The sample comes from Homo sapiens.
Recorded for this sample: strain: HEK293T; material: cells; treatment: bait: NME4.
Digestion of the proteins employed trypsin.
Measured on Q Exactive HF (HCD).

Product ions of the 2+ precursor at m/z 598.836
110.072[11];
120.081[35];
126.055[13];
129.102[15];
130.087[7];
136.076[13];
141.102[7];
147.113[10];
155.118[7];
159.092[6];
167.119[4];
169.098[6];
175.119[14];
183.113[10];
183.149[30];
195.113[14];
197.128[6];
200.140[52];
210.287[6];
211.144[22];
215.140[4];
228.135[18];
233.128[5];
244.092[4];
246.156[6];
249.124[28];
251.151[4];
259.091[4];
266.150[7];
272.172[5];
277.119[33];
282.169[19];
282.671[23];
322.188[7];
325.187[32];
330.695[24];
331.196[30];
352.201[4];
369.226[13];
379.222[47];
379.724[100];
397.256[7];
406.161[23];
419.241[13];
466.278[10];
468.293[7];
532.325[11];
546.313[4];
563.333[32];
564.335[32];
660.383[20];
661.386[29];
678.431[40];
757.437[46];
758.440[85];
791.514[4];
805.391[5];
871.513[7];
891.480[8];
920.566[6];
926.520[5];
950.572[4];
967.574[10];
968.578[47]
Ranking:
  FEEIPIAHIK (0.99)
Chemical formula: C57H89N13O15
Calculated monoisotopic mass: 1195.6601 Da
Taxon: Homo sapiens
Precursor neutral mass: 1195.657 Da
Stretches of unproven order: F1-E2, P5-I6, H8-I9
Peak annotations: immonium H at 110.072; immonium F at 120.081; y1-H2O at 129.102; y1-NH3 at 130.087; y1 at 147.113; a2 at 249.124; b2 at 277.119; y3 at 397.256; b3 at 406.161; y4 at 468.293; y6 at 678.431; y7 at 791.514; y8 at 920.566
Probable second peptide in the scan: NLPLPPPPPPR [z=2] - y1 at 175.119; b2 at 228.135; y2 at 272.172; b3 at 325.187; y3 at 369.226; y4 at 466.278; y5 at 563.333; y6 at 660.383; y7 at 757.437; y9 at 967.574